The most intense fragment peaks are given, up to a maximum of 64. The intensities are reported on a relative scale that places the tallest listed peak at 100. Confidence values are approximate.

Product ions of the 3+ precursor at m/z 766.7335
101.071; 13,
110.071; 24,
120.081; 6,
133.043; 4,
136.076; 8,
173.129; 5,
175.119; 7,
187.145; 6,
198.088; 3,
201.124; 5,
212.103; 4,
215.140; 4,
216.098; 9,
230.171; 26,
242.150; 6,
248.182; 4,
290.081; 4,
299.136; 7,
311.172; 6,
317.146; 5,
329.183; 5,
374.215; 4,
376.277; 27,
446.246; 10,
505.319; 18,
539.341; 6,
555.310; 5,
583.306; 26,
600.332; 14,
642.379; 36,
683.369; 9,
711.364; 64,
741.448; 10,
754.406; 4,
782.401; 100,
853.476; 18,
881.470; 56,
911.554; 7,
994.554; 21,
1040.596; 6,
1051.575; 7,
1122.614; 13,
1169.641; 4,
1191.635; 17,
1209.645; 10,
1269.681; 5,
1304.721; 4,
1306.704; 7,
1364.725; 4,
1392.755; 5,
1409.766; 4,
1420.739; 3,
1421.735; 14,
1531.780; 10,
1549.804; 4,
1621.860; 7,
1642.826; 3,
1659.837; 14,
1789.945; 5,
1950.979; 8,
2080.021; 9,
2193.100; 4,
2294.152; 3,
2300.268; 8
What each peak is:
Q immonium	101.07
Y immonium	136.08
tag ion	230.17
y1	376.28
Peptide: (+229.16)-SVPGYNVMILDDNM(+15.99)QK(+229.16) (tentative); or (+229.16)-SVPGYNVM(+15.99)ILDDNMQK(+229.16) (doubtful)
Positional isomers that this scan does not fully resolve.

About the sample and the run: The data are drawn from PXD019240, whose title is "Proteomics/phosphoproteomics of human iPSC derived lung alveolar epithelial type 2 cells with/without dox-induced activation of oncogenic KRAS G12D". Organism: Homo sapiens. Conditions of this sample: strain: iPSC line with NKX2-1 GFP and SFTPC tdTomato reporters; material: iPSC-derived alveolar epithelial type 2 cells; genotype: doxycycline-inducible KRAS G12D in AAVS1; extract: whole proteome; tmt mix: doxycycline vs vehicle. Enzymatic digestion was performed using trypsin. The instrument was Q Exactive HF-X. Where isotope peaks gave a fragment's charge, it was converted to its singly charged m/z.